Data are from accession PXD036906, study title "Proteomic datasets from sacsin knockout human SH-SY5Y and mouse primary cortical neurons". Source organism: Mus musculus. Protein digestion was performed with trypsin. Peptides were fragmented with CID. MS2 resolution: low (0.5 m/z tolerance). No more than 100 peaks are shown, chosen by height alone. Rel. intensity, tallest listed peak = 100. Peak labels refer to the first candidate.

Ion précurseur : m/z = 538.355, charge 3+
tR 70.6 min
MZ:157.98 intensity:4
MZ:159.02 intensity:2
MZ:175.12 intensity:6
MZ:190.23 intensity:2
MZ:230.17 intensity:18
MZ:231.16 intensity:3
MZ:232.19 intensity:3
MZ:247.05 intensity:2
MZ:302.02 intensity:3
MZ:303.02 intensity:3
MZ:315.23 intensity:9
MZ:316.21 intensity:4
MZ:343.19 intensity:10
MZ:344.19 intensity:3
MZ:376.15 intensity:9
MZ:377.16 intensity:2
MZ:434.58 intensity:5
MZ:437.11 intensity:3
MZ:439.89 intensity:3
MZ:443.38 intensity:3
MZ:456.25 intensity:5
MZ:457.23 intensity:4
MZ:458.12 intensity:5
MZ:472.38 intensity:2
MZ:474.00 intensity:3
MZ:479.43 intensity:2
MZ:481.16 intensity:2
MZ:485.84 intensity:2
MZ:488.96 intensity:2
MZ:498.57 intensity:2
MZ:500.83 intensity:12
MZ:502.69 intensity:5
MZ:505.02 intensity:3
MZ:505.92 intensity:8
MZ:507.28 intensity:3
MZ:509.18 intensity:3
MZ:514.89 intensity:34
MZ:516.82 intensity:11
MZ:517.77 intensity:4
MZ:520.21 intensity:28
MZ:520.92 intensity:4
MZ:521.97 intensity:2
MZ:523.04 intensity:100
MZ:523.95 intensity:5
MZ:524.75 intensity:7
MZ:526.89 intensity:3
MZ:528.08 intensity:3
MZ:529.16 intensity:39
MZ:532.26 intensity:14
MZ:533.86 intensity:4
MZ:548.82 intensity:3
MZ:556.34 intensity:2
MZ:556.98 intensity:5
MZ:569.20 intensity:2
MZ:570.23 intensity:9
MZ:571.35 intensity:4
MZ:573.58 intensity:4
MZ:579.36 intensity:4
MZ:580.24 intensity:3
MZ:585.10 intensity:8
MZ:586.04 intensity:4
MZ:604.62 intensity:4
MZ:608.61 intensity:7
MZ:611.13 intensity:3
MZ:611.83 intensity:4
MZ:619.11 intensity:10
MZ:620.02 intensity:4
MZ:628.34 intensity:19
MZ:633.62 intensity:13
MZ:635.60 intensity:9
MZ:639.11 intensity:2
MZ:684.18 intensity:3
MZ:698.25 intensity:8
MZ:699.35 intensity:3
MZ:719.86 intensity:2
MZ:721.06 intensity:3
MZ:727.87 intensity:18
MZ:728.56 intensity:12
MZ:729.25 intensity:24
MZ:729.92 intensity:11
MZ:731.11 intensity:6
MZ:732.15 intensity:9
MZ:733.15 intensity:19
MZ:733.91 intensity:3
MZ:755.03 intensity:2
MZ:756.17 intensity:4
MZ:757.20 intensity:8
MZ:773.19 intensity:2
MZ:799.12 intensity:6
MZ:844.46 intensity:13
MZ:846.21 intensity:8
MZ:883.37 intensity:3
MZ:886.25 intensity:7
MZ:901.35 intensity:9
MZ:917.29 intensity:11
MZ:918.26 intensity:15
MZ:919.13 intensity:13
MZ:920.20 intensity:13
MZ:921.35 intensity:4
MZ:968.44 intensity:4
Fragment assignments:
  315.23 a1
  343.19 b1
  376.15 y1
  377.16 y1 iso1
  456.25 b2
  514.89 y7^2
  532.26 y2
  570.23 y8-H2O^2
  585.10 b3
  619.11 b9^2
  628.34 y3-NH3
  968.44 b7
Candidates:
  [TMT6plex]-ILEIVGNIRK[TMT6plex] (95%)
PTMs: a TMT 6/10/11-plex tag on the N-terminus and a TMT 6/10/11-plex tag on K10 | Monoisotopic mass: 1612.0442 Da | Backbone bonds with an ion: 6 of 9 | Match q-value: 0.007 | Observed mass: 1612.043 Da